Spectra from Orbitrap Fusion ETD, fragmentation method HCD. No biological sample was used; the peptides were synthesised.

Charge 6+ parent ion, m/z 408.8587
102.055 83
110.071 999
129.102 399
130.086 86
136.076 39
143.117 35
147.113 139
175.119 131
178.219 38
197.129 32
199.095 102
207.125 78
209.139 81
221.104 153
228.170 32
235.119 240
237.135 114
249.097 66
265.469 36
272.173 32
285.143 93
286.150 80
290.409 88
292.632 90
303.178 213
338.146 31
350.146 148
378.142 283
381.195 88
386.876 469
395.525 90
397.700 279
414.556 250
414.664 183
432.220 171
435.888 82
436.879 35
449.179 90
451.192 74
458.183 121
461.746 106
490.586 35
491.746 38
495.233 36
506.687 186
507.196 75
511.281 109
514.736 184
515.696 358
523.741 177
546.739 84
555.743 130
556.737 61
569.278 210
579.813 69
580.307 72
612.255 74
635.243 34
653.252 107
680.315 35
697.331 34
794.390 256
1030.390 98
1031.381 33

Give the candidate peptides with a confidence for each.
[Gln->pyro-Glu]-QEHPHTDSDLM[Oxidation]HVKPQHEQR
Match probability: 99%

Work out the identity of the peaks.
imm. E 102.055; imm. H 110.071; y1 175.119; int. HP-CO 207.125; int. HV-CO 209.139; int. VK 228.170; int. HP 235.119; int. HV 237.135; y6^3+ 265.469; y4^2+ 285.143; y2-NH3 286.150; y2 303.178; a3 350.146; b3 378.142; y9^3+ 386.876; y6^2+ 397.700; b7^2+ 414.664; y3 432.220; y10^3+ 435.888; b8-H2O^2+ 449.179; int. PHTD 451.192; b8^2+ 458.183; y7^2+ 461.746; b9-H2O^2+ 506.687; b9-H2O^2+ 13C 507.196; y8^2+ 511.281; b9^2+ 515.696; y4 569.278; y9^2+ 579.813; y9^2+ 13C 580.307; b5 612.255; int. PHTDSD 653.252; y5-NH3 680.315; y5 697.331; y6 794.390; b9 1030.390; b9 13C 1031.381